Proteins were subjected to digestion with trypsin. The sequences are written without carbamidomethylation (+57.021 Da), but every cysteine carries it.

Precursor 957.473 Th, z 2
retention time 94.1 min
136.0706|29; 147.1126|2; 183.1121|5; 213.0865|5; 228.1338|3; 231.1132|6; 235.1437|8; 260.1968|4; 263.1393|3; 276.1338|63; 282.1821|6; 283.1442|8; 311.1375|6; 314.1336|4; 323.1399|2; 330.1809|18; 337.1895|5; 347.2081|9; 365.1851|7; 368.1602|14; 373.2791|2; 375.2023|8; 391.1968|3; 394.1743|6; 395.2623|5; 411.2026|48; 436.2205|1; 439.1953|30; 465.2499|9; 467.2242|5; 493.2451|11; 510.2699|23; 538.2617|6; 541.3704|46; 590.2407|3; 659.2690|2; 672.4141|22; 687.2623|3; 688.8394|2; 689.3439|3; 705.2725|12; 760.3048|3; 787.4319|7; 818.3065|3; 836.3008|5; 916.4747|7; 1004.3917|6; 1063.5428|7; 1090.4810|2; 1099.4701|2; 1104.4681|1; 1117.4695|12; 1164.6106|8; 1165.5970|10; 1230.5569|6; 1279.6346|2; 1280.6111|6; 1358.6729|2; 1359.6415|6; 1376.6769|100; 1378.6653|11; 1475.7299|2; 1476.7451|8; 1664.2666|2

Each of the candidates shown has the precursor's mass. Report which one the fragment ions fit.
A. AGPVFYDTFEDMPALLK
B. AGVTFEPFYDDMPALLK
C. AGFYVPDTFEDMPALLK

It's C: AGFYVPDTFEDMPALLK.

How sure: 0.99
What each peak is: y(1) at 147.11, y(2) at 260.20, y(3) at 373.28, y(5) at 541.37, y(6) at 672.41, y(7) at 787.43, y(8) at 916.47, y(9) at 1063.54, y(10) at 1164.61, y(11) at 1279.63, y(12) at 1376.68, y(12)(2+) at 688.84, y(13) at 1475.73, b(3) at 276.13, b(4) at 439.20, b(5) at 538.26, y(12)-H2O at 1358.67, y(12)-NH3 at 1359.64, a(4) at 411.20, a(5) at 510.27, int(PD) at 213.09, int(YV-CO) at 235.14, int(YV) at 263.14, int(PAL) at 282.18, int(FY-CO) at 283.14, int(FY) at 311.14, int(PDT) at 314.13, int(GFY) at 368.16, int(PALL) at 395.26, int(GFYV) at 467.22, int(PDTFE) at 590.24, int(PDTFED) at 705.27